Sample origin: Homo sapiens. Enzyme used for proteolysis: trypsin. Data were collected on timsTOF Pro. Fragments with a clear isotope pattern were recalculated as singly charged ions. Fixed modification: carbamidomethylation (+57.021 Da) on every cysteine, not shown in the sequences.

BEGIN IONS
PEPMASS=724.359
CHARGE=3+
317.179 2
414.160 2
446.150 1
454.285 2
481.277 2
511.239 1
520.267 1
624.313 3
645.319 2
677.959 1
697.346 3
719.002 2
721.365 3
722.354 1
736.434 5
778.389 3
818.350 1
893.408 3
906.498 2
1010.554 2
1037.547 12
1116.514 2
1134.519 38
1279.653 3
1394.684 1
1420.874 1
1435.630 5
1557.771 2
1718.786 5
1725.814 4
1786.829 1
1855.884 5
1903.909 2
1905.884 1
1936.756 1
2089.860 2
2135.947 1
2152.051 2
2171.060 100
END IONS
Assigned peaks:
317.18,y3 +P(ox)GK
624.31,y6 +P(ox)GH
721.37,y7 +P
778.39,y8 +G
893.41,y9 +D
511.24,y11^2 +GA
1134.52,y12 +P(ox)
1435.63,y15 +P(ox)GM
1718.79,y18 +P(ox)GL
1903.91,y20 +GK
736.43,b8
906.50,b10 +P(ox)G
1037.55,b11 +M
697.35,b15^2
1116.51,y12-H2O
2171.06,parent
414.16,internal-P(ox)GADG
Assignment: GPLGKP(ox)GLP(ox)GMP(ox)GADGPP(ox)GHP(ox)GK
Assignment confidence: moderate, 70%
Close rivals: none
Measured neutral mass: 2170.055 Da